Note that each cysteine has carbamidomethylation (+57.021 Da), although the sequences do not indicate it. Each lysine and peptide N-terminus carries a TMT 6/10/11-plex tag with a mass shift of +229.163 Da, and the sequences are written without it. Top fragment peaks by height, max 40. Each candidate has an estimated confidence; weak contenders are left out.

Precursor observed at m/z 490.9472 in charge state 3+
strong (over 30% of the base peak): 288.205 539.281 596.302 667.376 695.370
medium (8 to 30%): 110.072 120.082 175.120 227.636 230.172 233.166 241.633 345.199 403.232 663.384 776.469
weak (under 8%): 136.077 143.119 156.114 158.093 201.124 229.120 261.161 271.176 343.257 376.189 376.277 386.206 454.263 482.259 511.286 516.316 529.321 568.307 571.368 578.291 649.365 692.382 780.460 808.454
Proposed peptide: DHGGVIFIDLR
Confidence: 0.99
Elemental formula: C64[13C]4H108N17[15N]O18; Theoretical neutral mass: 1469.8194 Da; Explained intensity: 90%; Bond coverage: 10 of 10; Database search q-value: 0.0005; Precursor neutral mass: 1469.820 Da; Order not shown by the fragments: none
Interpreted peaks: 110.072 is immonium H | 120.082 is immonium F | 158.093 is y1-17 | 175.120 is y1 | 201.124 is internal ID-28 | 229.120 is internal ID | 230.172 is tag ion | 233.166 is internal IF-28 | 241.633 is b2(2+) | 261.161 is internal IF | 271.176 is y2-17 | 288.205 is y2 | 345.199 is b1 | 376.189 is internal FID | 386.206 is y3-17 | 403.232 is y3 | 454.263 is a2 | 482.259 is b2 | 511.286 is a3 | 516.316 is y4 | 539.281 is b3 | 568.307 is a4 | 578.291 is b4-18 | 596.302 is b4 | 663.384 is y5 | 667.376 is a5 | 695.370 is b5 | 776.469 is y6 | 780.460 is a6 | 808.454 is b6

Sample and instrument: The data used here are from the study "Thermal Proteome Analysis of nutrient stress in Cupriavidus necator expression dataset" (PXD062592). The sample comes from Cupriavidus necator H16. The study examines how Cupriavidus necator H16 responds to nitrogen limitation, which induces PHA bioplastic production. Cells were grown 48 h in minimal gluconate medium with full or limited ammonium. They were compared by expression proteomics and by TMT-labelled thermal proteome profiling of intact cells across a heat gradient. The sample: strain: H16; material: cells. Digestion enzyme: trypsin. The mass spectrometer used for acquisition was Q Exactive. Fragment peaks have been charge-reduced to 1+ wherever their charge could be determined.